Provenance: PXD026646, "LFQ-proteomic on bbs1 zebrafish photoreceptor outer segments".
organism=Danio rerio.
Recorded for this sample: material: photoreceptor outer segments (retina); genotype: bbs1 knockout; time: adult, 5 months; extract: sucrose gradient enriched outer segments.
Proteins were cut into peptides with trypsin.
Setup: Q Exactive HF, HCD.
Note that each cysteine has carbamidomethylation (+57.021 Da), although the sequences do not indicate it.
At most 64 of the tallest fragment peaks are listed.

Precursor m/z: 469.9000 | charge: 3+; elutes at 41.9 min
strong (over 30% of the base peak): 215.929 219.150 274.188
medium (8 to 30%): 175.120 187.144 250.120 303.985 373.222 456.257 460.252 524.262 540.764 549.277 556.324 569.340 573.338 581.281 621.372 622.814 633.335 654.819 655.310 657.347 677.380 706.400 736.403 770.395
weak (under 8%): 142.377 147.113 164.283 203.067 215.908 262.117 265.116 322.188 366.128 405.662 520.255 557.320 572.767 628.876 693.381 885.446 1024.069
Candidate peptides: {"VFNYNHLM(+15.99)PTR": 0.99}
Modified residues: oxidation on M8
Precursor error: +1.2 ppm
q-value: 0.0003
Protein's organism: Danio rerio
Matched peaks: 175.120 -> y1, 219.150 -> a2, 373.222 -> y3, 456.257 -> y4-64, 520.255 -> y4, 524.262 -> y8^2, 549.277 -> y9-64^2, 569.340 -> y5-64, 572.767 -> y9-17^2, 581.281 -> y9^2, 622.814 -> y10-64^2, 633.335 -> y5, 654.819 -> y10^2, 706.400 -> y6-64, 770.395 -> y6